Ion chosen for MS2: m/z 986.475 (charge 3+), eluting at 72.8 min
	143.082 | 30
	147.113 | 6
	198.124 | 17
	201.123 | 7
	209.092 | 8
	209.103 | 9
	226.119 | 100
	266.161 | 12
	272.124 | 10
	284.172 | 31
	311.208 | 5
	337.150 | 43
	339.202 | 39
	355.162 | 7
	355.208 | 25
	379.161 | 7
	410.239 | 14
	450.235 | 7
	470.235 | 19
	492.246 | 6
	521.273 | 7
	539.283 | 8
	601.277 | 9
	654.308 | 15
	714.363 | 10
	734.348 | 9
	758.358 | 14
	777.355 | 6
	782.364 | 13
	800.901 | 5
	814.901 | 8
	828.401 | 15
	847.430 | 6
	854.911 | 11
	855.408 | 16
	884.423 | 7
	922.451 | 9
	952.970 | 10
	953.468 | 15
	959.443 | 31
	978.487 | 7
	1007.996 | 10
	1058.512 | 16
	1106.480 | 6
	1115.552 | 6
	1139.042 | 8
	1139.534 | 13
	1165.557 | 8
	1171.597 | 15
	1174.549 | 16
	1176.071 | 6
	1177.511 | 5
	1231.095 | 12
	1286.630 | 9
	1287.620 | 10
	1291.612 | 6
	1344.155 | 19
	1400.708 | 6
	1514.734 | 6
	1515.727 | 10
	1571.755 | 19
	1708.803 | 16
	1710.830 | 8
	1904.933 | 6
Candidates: {"[Carbamyl]-VEPQLAEDQPVHGDLDLVMNLMDAHK": 0.99}
Elemental formula: C126H201N35O43S2
Monoisotopic mass: 2956.4059 Da
From protein: Microtubule-actin cross-linking factor 1, isoforms 6/7 (MACF1, O94854)
Location: 2807-2832
Protein's organism: Homo sapiens
Precursor neutral mass: 2956.403 Da
Ions assigned: 143.08 (b1), 147.11 (y1), 198.12 (internal-PQ-CO), 209.10 (internal-AH), 226.12 (internal-PQ), 266.16 (y2-H2O), 272.12 (b2), 284.17 (y2), 337.15 (internal-EPQ-H2O), 339.20 (internal-PQL), 355.16 (internal-EPQ), 355.21 (y3), 410.24 (internal-PQLA), 470.24 (y4), 539.28 (internal-PQLAE), 601.28 (y5), 654.31 (internal-PQLAED), 714.36 (y6), 828.40 (y7), 854.91 (y15^2), 855.41 (y15^2+i), 952.97 (y17^2), 953.47 (y17^2+i), 959.44 (y8), 1008.00 (y18-H2O^2), 1058.51 (y9), 1139.04 (y20^2), 1139.53 (y20^2+i), 1165.56 (y21-H2O^2), 1171.60 (y10), 1174.55 (y21^2), 1231.10 (y22^2), 1286.63 (y11), 1514.73 (y13), 1515.73 (y13+i), 1571.76 (y14), 1708.80 (y15), 1904.93 (y17)

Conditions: Sample: Homo sapiens. The sample: clinical group: histologically normal; time: adult; material: CD4+ T cells; extract: basic reversed-phase peptide fractionation; method: basic reversed-phase fractionation, LTQ Orbitrap Elite; fraction: 11. Protein cleavage by trypsin. The peptide ions were fragmented by HCD.